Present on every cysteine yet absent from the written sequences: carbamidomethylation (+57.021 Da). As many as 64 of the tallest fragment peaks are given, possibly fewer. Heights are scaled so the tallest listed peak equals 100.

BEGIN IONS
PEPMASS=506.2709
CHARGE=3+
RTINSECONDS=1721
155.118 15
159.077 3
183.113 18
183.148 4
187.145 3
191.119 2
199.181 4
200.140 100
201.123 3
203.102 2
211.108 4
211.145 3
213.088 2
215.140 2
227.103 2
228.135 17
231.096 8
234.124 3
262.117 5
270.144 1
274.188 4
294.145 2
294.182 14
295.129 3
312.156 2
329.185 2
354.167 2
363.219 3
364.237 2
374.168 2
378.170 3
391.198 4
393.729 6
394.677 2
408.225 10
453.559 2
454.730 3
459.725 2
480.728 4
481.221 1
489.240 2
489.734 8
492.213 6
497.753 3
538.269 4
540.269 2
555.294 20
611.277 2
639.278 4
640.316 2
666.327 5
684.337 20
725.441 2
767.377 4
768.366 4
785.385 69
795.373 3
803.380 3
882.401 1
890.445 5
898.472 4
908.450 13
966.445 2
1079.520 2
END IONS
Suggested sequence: LNPLLYYNHDVR
Confidence in the match: secure, 99%
Modified residues: none | Formula: C70H105N19O19 | Calculated mass: 1515.7834 Da | Precursor error: +4.9 ppm | Explained intensity: 29% | Backbone bonds with an ion: 6 of 11
Labelled peaks:
| m/z | ion |
|---|---|
| 200.140 | a2 |
| 211.108 | b2-NH3 |
| 228.135 | b2 |
| 274.188 | y2 |
| 540.269 | y8 2+ |
| 640.316 | y5 |
| 803.380 | y6 |
| 966.445 | y7 |
| 1079.520 | y8 |

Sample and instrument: Experimental condition: organism: Plasmodium falciparum; strain: NF54; extract: streptavidin pull-down of biotinylated proteins; method: nanoLC-MS/MS Orbitrap Exploris 480 DDA positive mode. Digested with trypsin. MS2 fragmentation method: HCD.